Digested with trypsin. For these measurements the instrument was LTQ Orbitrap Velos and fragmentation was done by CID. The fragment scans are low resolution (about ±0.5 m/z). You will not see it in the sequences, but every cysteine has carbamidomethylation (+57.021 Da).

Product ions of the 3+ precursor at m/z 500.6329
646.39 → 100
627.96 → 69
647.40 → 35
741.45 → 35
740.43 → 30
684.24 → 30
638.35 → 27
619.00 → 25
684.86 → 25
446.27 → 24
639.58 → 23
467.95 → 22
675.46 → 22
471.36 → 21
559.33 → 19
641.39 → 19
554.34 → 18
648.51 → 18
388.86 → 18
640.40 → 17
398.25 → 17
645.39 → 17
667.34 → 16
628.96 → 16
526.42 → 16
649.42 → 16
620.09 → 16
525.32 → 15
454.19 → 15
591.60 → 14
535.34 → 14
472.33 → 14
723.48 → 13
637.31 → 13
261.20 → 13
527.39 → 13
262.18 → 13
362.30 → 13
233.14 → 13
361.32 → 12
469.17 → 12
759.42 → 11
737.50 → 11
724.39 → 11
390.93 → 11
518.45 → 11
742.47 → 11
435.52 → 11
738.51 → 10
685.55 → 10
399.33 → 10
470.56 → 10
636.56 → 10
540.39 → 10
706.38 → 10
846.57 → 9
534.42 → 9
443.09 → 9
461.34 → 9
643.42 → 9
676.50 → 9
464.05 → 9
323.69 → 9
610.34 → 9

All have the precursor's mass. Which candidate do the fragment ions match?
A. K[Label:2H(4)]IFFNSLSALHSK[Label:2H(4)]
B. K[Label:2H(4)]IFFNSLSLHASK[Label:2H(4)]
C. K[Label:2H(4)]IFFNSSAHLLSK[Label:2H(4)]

It is B, K[Label:2H(4)]IFFNSLSLHASK[Label:2H(4)]. The b and y ions that match come to 12 for A, 14 for B and 11 for C.

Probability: 0.99
What each peak is: 323.69 y6++ | 446.27 y4 | 471.36 b8++ | 540.39 b4 | 554.34 y10++ | 559.33 y5 | 627.96 y11++ | 646.39 y6 | 647.40 y6 isotope | 675.46 b12++ or y12-H2O++ | 741.45 b6 | 742.47 b6 isotope | 759.42 y7 | 846.57 y8